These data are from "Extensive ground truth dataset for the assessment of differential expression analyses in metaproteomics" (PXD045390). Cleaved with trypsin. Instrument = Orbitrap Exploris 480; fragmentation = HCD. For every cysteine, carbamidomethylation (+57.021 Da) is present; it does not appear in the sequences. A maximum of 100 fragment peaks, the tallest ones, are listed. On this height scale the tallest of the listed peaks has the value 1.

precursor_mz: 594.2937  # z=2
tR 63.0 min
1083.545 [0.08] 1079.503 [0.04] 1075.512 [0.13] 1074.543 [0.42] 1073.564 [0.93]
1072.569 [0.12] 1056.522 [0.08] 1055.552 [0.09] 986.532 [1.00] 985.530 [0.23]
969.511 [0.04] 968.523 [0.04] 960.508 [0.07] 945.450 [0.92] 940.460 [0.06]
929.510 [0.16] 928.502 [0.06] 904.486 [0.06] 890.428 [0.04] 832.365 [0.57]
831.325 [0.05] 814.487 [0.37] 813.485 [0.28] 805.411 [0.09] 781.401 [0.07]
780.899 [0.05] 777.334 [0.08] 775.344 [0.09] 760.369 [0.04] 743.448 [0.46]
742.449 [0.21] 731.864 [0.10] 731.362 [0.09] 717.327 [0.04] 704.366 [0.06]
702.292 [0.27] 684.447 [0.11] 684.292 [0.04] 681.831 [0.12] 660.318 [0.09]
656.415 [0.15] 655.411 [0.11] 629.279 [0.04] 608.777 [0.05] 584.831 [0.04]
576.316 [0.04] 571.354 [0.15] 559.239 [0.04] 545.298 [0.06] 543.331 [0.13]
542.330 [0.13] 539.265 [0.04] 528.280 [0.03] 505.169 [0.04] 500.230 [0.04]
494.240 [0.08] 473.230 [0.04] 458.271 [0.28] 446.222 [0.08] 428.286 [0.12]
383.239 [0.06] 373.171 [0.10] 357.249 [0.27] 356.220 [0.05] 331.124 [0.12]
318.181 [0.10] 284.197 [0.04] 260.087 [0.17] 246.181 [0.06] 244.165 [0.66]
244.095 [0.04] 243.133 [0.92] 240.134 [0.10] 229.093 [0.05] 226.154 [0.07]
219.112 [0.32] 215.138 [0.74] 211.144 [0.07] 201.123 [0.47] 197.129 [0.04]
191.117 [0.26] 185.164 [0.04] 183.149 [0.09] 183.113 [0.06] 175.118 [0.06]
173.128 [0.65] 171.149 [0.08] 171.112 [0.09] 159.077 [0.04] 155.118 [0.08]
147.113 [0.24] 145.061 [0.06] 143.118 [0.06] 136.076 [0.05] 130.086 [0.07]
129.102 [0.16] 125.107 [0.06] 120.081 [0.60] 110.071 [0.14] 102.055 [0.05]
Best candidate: IELGDDVSDPK (prob. 0.50); else LELGDDVSDPK (prob. 0.50)
Labelled peaks, taking the likeliest candidate:
ion	m/z
y9	945.450
b2	243.133
a2	215.138
y2	244.165
y8	832.365
y1	147.113
y1-H2O	129.102
y6	660.318
y7	775.344
y4	446.222
y1-NH3	130.086
y2-H2O	226.154
imm(E)	102.055
b3	356.220
y9²⁺	473.230
Apparently also in the isolation window: LSGDASLNAPIK (2+), giving b2 201.123, y3 357.249, b4 373.171, y4 428.286, y5 542.330, y6 655.411, y7 742.449, y8 813.485, y9 928.502, y10 985.530